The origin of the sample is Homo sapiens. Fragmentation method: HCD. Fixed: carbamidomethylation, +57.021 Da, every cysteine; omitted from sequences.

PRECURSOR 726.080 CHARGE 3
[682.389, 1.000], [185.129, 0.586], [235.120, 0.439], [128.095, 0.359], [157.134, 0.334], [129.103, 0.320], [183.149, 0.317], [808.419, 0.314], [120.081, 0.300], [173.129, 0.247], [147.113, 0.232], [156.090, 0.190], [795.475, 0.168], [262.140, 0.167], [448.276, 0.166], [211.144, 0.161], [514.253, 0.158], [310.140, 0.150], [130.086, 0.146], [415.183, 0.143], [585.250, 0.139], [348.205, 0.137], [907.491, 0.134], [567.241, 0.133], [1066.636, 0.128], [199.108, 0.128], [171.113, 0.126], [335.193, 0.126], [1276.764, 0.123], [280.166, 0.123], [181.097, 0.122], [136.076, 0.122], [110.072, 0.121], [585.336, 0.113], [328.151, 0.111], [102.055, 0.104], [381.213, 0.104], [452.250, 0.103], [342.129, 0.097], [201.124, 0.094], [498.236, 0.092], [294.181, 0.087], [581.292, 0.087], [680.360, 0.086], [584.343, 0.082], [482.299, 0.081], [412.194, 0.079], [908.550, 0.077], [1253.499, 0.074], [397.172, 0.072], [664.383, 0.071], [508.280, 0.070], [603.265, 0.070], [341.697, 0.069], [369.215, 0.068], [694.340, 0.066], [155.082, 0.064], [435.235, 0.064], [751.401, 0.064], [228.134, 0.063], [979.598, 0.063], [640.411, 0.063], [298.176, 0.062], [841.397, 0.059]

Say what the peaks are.
147.113 = y1+ +K; 335.193 = y3+ +ST; 448.276 = y4+ +I; 585.336 = y5+ +H; 682.389 = y6+ +P; 341.697 = y6++; 795.475 = y7+ +I; 908.550 = y8+ +I; 979.598 = y9+ +A; 1066.636 = y10+ +S; 1276.764 = y12+ +PL; 185.129 = b2+ +IA; 129.103 = y1-H2O+; 130.086 = y1-NH3+; 664.383 = y6-H2O+; 157.134 = a2+; 280.166 = internal PLS-H2O; 298.176 = internal PLS; 310.140 = internal PTE-H2O; 328.151 = internal PTE; 348.205 = internal IPH; 369.215 = internal PLSA; 415.183 = internal PTES; 435.235 = internal PHIS; 482.299 = internal PLSAI; 603.265 = internal PTESST; 102.055 = immonium E; 110.072 = immonium H

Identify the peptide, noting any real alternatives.
IALPTESSTPLSAIIPHISTK
ID confidence: 99%

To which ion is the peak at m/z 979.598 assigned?
m/z 979.598 corresponds to y9+, i.e. the last 9 residues (AIIPHISTK), charge 1+.

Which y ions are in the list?
y1, y3, y4, y5, y6, y7, y8, y9, y10 and y12.

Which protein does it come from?
Glia-derived nexin (SERPINE2, P07093), residues 255 to 275.